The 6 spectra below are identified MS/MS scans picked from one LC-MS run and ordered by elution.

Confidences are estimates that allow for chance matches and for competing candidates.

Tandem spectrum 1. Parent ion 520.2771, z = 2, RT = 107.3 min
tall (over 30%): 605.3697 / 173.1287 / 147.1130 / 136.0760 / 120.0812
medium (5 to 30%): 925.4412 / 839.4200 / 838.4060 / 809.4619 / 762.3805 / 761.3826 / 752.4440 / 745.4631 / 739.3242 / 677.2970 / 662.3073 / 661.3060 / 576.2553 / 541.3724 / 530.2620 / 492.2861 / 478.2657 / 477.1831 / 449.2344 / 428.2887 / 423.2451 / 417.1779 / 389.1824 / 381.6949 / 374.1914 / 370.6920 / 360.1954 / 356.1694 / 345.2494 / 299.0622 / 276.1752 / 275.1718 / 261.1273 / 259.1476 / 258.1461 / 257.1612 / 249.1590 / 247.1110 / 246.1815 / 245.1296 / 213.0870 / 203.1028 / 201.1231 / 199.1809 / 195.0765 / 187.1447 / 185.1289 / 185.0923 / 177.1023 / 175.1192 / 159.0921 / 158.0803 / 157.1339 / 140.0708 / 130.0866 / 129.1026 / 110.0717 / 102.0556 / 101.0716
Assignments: a1 = 102.0556 | imm(F) = 120.0812 | y1-H2O = 129.1026 | y1-NH3 = 130.0866 | y1 = 147.1130 | a2 = 203.1028 | b2-H2O = 213.0870 | y2 = 246.1815 | y3 = 345.2494 | LM[+15.9949]V internal = 360.1954 | b4-H2O = 417.1779 | y4-CH4SO = 428.2887 | y4 = 492.2861 | b5-H2O = 530.2620 | y5-CH4SO = 541.3724 | y5 = 605.3697 | b6-H2O = 677.2970 | y7-CH4SO = 745.4631 | y6 = 752.4440 | y7 = 809.4619
Potential peptides:
- ETGFLM[+15.9949]VVK - very high
Bonds covered: 7 of 8 | Observed mass: 1038.540 Da

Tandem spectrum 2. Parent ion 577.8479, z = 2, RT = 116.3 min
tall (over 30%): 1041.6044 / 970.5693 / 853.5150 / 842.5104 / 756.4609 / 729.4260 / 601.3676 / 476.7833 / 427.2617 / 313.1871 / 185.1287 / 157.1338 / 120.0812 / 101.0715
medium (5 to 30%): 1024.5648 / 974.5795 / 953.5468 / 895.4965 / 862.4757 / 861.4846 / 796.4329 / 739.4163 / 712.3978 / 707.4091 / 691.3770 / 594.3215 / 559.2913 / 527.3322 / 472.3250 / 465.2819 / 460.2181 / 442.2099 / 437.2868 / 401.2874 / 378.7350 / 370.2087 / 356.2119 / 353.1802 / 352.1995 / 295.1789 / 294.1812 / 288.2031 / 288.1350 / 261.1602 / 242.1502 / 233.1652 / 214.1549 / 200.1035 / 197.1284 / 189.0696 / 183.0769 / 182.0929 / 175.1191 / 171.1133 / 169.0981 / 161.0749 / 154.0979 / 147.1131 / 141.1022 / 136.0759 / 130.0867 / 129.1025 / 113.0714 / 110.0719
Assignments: imm(Q) = 101.0715 | a2 = 157.1338 | y1 = 175.1191 | b2 = 185.1287 | AQ internal = 200.1035 | QL-CO internal = 214.1549 | QL internal = 242.1502 | y2 = 288.2031 | b3-H2O = 295.1789 | b3 = 313.1871 | y6-H2O²⁺ = 356.2119 | QLQ internal = 370.2087 | y3 = 401.2874 | y4 = 472.3250 | y8-H2O²⁺ = 476.7833 | y5 = 601.3676 | y6-NH3 = 712.3978 | y6 = 729.4260 | y7 = 842.5104 | y8-NH3 = 953.5468 | y8 = 970.5693 | y9 = 1041.6044
Potential peptides:
- IAQLQEALLR - very high
Bonds covered: 9 of 9 | Observed mass: 1153.681 Da

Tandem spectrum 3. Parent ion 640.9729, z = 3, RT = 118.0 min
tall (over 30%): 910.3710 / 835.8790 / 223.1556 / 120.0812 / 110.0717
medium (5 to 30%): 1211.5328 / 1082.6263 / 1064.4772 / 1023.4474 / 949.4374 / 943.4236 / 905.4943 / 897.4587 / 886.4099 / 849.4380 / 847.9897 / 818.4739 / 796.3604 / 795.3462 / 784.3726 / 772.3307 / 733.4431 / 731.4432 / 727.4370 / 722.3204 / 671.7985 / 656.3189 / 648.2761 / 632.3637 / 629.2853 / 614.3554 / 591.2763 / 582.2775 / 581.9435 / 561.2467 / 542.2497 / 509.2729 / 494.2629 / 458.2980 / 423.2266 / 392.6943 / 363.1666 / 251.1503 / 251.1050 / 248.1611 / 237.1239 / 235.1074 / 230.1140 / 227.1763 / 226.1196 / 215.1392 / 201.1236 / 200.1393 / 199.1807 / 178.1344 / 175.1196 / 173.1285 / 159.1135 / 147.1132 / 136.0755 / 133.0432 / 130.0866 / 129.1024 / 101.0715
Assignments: imm(H) = 110.0717 | imm(F) = 120.0812 | y1-H2O = 129.1024 | y1-NH3 = 130.0866 | imm(C(cam)) = 133.0432 | y1 = 147.1132 | a2 = 223.1556 | PGA internal = 226.1196 | b2 = 251.1503 | GASF internal = 363.1666 | y4-NH3 = 561.2467 | y14²⁺ = 835.8790 | y7 = 949.4374 | y8 = 1064.4772 | y9 = 1211.5328
Potential peptides:
- HIPGASFFDIEEC[+57.0215]RDK - high
Bonds covered: 5 of 15 | Observed mass: 1919.897 Da

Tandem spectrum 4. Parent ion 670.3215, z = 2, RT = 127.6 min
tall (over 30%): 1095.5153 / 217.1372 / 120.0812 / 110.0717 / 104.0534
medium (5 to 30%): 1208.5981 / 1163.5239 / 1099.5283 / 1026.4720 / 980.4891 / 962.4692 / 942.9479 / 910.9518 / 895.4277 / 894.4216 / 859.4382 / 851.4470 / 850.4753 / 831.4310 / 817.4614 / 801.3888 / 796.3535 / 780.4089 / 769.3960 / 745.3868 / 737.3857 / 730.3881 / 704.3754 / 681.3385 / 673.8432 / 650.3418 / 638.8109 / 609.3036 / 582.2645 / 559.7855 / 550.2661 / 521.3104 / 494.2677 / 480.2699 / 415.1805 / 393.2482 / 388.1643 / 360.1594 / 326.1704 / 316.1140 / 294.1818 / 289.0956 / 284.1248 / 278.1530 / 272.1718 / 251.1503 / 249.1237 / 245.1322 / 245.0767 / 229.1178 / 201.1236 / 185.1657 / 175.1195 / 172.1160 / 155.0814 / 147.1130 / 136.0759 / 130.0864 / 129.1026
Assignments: imm(M) = 104.0534 | imm(F) = 120.0812 | y1-H2O = 129.1026 | y1-NH3 = 130.0864 | y1 = 147.1130 | LD-CO internal = 201.1236 | a2 = 217.1372 | LD internal = 229.1178 | DE internal = 245.0767 | b2 = 245.1322 | C[+57.0215]Q internal = 289.0956 | y2 = 294.1818 | DEA internal = 316.1140 | b3 = 360.1594 | VC[+57.0215]Q internal = 388.1643 | y3 = 393.2482 | DEAV internal = 415.1805 | y4 = 521.3104 | y5 = 681.3385 | y6 = 780.4089 | y7 = 851.4470 | y8-H2O = 962.4692 | y8 = 980.4891 | y9 = 1095.5153 | y10 = 1208.5981
Potential peptides:
- MLDEAVC[+57.0215]QVFK - very high
Bonds covered: 10 of 10 | Observed mass: 1338.628 Da

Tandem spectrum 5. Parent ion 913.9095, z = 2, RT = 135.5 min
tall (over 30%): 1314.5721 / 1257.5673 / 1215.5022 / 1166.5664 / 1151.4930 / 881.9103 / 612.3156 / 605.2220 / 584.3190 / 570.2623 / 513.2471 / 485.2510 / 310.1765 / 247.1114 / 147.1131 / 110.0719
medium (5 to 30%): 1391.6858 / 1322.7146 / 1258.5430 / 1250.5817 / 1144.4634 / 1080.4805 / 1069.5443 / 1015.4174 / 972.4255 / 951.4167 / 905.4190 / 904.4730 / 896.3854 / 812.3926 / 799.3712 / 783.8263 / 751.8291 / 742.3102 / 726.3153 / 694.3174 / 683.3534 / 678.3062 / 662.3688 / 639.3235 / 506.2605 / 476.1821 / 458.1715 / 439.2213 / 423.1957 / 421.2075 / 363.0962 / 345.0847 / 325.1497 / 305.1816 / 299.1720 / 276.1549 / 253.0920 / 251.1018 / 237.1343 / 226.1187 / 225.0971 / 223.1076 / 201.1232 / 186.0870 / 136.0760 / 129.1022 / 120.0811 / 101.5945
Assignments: imm(H) = 110.0719 | imm(F) = 120.0811 | y1-H2O = 129.1022 | y1 = 147.1131 | y2 = 276.1549 | y3 = 423.1957 | a4 = 485.2510 | y4-CH4SO = 506.2605 | b4 = 513.2471 | y4 = 570.2623 | a5 = 584.3190 | b5 = 612.3156 | y6-CH4SO = 678.3062 | b6 = 683.3534 | y12-CH4SO²⁺ = 694.3174 | y12²⁺ = 726.3153 | y6 = 742.3102 | y13-CH4SO²⁺ = 751.8291 | y13²⁺ = 783.8263 | b7 = 812.3926 | p-CH4SO²⁺ = 881.9103 | b8 = 972.4255 | y8 = 1015.4174 | y9 = 1144.4634 | y10 = 1215.5022 | y11-CH4SO = 1250.5817 | b11 = 1257.5673 | y11 = 1314.5721
Potential peptides:
- LFDHVAEC[+57.0215]LGDFM[+15.9949]EK - very high
Bonds covered: 12 of 14 | Observed mass: 1825.804 Da

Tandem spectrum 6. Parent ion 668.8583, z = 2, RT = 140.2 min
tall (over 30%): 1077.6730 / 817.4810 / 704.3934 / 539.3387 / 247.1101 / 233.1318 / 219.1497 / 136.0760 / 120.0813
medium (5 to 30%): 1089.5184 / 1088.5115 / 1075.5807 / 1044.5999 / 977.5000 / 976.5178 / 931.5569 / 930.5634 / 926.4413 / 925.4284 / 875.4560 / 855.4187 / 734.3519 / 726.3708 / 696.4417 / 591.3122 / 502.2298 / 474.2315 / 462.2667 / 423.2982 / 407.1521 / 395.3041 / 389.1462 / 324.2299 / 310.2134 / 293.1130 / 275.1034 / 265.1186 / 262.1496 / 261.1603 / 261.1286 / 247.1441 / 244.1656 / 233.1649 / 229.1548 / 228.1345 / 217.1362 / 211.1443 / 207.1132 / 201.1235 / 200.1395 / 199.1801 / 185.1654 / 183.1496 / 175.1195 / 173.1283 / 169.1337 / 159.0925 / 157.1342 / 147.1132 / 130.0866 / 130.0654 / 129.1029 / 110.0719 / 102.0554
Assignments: a1 = 102.0554 | imm(Y) = 136.0760 | y1 = 175.1195 | y2 = 262.1496 | a2 = 265.1186 | b2-H2O = 275.1034 | b2 = 293.1130 | b3-H2O = 389.1462 | b3 = 407.1521 | y4 = 462.2667 | b4-H2O = 502.2298 | y5 = 591.3122 | y6 = 704.3934 | y7 = 817.4810 | b7 = 875.4560 | y8 = 930.5634 | y9 = 1044.5999 | b9 = 1075.5807
Potential peptides:
- EYNILLETVSR - very high
Bonds covered: 8 of 10 | Observed mass: 1335.702 Da

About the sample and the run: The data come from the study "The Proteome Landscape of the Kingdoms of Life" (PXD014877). A survey of the proteomes of about 100 taxonomically diverse organisms from all kingdoms of life (bacteria, archaea, protists, fungi, plants, animals), measured with one standardized workflow using a microstructured chromatography column. Eukaryotic digests were split into 8 high-pH reversed-phase fractions, while prokaryotes were measured as single runs. The data are used to compare proteome composition across species and to train peptide property prediction. Sample details: organism: Gallus gallus; fraction: high-pH fraction 7. The digestion used trypsin. These are HCD spectra acquired on Q Exactive.